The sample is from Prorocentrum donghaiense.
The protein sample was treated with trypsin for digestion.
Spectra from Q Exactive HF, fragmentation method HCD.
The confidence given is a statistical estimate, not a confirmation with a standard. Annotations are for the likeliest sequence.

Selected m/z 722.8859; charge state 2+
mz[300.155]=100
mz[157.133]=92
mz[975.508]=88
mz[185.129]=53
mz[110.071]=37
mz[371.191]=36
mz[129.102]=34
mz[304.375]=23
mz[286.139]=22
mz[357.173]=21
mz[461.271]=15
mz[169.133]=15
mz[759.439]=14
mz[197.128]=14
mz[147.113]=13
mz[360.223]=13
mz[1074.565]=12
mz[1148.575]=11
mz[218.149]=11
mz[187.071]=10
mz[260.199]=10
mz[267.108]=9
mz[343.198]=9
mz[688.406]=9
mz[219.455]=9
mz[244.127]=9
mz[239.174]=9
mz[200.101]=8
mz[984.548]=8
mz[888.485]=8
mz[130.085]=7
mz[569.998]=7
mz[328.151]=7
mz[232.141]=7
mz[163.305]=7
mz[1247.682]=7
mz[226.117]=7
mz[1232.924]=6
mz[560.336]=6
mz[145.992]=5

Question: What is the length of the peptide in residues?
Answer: 15 residues long.

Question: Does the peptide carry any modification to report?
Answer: No reportable modification.

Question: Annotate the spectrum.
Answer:
ion	m/z
y1 +K	147.113
y2 +A	218.149
y4 +AA	360.223
y5 +T	461.271
y6 +V	560.336
y7 +Q	688.406
y8 +A	759.439
y9 +E	888.485
y10 +S	975.508
y11 +V	1074.565
b2 +AI	185.129
b3 +D	300.155
b4 +A	371.191
y1-H2O	129.102
y1-NH3	130.085
y4-NH3	343.198
a2	157.133
int DA	187.071
int AQ	200.101
int TAA-H2O	226.117
int TAA	244.127
int DAV	286.139

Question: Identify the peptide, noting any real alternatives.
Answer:
1) AIDAVSEAQVTAAAK, probability 99%

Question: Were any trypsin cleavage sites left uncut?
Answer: None present.

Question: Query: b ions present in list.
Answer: b2, b3 and b4.

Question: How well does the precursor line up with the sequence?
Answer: The error is +0.2 ppm relative to the theoretical m/z of 722.8857.